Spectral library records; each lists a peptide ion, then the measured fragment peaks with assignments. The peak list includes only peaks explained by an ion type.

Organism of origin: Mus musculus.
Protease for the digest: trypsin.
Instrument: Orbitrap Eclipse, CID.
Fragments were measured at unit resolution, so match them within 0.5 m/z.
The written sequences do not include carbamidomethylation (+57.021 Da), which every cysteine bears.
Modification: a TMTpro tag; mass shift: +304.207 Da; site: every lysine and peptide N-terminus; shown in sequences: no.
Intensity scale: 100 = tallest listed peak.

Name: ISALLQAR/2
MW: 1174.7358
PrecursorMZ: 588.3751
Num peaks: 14
175.1 7 y1
390.4 17 a1
418.4 66 b1
487.3 18 y4 or b2-18
505.2 8 b2
576.2 25 b3
579.5 46 prec-18^2
600.5 7 y5
689.4 57 b4
758.5 100 y7
802.6 57 b5
803.7 27 b5 iso1
930.7 32 b6
1001.7 23 b7
Match confidence: very high, 99%

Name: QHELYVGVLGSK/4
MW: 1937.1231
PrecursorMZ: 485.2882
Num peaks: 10
298.4 9 y3^2
451.3 22 y1
452.4 4 y1 iso1
538.3 10 y2
566.6 42 b7^2
577.3 27 y3-18
578.4 6 y3-18 iso1
595.1 9 y3
616.2 100 b8^2
672.3 15 b9^2
Match confidence: very high, 99%

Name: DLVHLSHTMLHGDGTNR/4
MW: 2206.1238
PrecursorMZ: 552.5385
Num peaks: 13
385.3 50 b4^2
420.3 45 b1
485.4 25 b6^2
526.3 100 y14^3
604.4 25 b8^2 or a3
619.4 78 y6
620.4 41 y6 iso1
632.4 66 b3
633.4 20 b3 iso1
663.5 61 y12^2
720.0 56 y13^2
751.5 23 b4-18
788.8 19 y14^2
Match confidence: very high, 98%

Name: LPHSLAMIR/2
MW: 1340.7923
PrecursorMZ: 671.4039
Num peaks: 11
390.3 13 a1
418.3 58 b1
462.4 9 b6^2
527.8 10 b7^2
624.4 2 a3
652.3 6 b3
852.6 3 b5
924.5 100 y8
925.6 21 y8 iso1
1054.7 3 b7
1167.8 16 b8
Match confidence: very high, 99%

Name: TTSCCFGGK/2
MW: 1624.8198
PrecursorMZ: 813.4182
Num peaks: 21
406.3 44 b1
451.3 22 y1
507.2 25 b2
565.4 85 y3
566.2 8 y3 iso1
594.2 16 b3
712.4 58 y4
754.2 28 b4
804.5 55 prec-18^2
872.3 35 y5
886.4 12 a5
914.3 33 b5
1032.5 25 y6
1033.4 18 y6 iso1
1061.4 81 b6
1118.5 43 b7
1119.5 74 y7
1175.5 40 b8
1176.4 9 b8 iso1
1220.6 100 y8
1221.5 10 y8 iso1
Match confidence: very high, 99%

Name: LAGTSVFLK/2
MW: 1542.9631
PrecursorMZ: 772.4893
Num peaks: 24
390.3 20 a1
418.4 52 b1
451.3 74 y1
489.4 33 b2
564.3 37 y2
565.2 8 y2 iso1
647.5 18 b4
711.5 84 y3
716.4 14 b5-18
734.5 13 b5
810.5 15 y4
815.5 32 b6-18
833.4 39 b6
834.3 13 b6 iso1
897.6 26 y5
980.6 61 b7
981.6 12 b7 iso1
998.8 13 y6
1055.7 44 y7
1093.7 56 b8
1094.8 10 b8 iso1
1108.7 8 y8-18
1126.8 100 y8
1127.6 10 y8 iso1
Match confidence: very high, 99%